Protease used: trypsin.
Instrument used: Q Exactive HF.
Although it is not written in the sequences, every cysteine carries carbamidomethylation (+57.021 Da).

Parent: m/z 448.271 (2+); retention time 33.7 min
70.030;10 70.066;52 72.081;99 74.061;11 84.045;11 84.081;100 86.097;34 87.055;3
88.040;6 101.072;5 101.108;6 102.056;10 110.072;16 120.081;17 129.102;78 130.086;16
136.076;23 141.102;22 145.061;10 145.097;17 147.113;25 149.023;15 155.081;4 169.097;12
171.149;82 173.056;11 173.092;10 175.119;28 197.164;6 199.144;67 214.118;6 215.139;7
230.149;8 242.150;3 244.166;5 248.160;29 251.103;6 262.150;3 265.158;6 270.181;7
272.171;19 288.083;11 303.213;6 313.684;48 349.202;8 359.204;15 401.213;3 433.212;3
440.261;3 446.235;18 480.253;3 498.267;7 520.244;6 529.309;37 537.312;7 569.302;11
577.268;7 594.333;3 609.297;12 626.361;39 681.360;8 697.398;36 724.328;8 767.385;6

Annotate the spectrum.
ion	m/z
y1 +K	147.113
y2 +R	303.213
y4 +PE	529.309
y4++	265.158
y5 +P	626.361
y5++	313.684
y6 +A	697.398
y6++	349.202
b2 +VV	199.144
b3 +A	270.181
y1-H2O	129.102
y1-NH3	130.086
a2	171.149
int AP-CO	141.102
int AP	169.097
int PPER	480.253
Imm-P	70.066
Imm-V	72.081
Imm-E-H2O	84.045
Imm-K-NH3	84.081
Imm-K	101.108
Imm-E	102.056

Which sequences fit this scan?
1. VVAPPERK, probability 98%

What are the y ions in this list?
y1, y2, y4, y5 and y6.